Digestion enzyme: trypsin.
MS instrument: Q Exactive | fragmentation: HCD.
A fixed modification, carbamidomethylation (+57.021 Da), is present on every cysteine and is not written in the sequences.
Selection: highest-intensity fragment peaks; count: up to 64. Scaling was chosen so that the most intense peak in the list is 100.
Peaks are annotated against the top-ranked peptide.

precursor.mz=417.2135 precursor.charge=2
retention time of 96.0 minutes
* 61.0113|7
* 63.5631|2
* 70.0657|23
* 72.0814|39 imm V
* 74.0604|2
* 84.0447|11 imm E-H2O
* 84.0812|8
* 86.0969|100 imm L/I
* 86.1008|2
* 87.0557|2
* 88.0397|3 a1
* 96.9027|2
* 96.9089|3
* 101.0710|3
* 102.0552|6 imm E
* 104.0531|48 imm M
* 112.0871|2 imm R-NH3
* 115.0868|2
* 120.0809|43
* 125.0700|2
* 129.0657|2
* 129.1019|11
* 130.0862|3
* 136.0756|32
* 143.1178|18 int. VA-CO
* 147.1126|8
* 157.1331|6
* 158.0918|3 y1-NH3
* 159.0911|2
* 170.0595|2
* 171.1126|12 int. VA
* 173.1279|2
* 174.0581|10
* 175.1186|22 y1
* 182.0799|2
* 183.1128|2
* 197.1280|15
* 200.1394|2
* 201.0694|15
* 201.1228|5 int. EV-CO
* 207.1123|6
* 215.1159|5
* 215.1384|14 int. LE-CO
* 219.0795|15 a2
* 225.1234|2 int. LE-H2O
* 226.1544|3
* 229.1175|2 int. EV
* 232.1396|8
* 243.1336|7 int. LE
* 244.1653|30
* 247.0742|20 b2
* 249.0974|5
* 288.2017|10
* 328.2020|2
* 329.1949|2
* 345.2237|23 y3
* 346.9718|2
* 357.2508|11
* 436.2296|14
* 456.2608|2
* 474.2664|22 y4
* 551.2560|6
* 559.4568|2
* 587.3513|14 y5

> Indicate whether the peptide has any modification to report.
No modifications to list.

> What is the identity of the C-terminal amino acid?
R (arginine).

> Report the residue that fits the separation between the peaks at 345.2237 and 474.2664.
The step is 129.0427; glutamate (E) has residue mass 129.0426 and matches it.

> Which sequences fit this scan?
DMLEVAR [85%]

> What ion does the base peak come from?
Identity of m/z 86.0969: imm L/I - the immonium ion of leucine or isoleucine.